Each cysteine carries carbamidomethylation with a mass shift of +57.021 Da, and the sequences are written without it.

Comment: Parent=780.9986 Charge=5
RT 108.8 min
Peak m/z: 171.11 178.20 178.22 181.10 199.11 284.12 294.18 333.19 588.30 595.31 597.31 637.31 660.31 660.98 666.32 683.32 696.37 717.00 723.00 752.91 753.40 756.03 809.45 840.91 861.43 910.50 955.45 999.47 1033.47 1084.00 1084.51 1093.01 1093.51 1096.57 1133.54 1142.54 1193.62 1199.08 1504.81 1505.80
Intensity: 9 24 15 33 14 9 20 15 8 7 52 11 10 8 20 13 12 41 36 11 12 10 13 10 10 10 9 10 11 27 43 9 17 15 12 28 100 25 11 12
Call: NM[+15.9949]ATRPYSIHAHGVQTESSTVIPTLPGETLTYVWK, fairly confident
Molecular formula: C174H270N46O54S
Bonds covered: 12 of 34
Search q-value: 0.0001
Precursor neutral mass: 3899.957 Da
Order not shown by the fragments: N1-E17, S19-T20, P23-L25, G27-E28, Y32-V33, W34-K35
Annotation: y2 (333.19), y4 (595.31), y5 (696.37), y6 (809.45), y7 (910.50), y9 (1096.57), y10 (1193.62), y10++ (597.31), y13 (1504.81), y13++ (752.91), b17++ (955.45), b17+++ (637.31), b18+++ (666.32), b20++ (1093.01), b21++ (1142.54), b22++ (1199.08), b9-NH3 (1033.47), b20-H2O++ (1084.00), b20-NH3++ (1084.51), b21-H2O++ (1133.54), PT-CO internal (171.11), PT-H2O internal (181.10), PT internal (199.11), PGE internal (284.12), b20++ isotope (1093.51), y13 isotope (1505.80)

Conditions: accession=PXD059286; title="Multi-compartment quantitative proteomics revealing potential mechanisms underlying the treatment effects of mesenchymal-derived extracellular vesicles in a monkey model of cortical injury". Species sampled: Macaca mulatta. Sample conditions: material: depleted plasma; health: cortical injury of primary motor cortex; time: 14 days after injury (before second infusion). Proteolysis was carried out with trypsin. Setup: Orbitrap Fusion Lumos, HCD.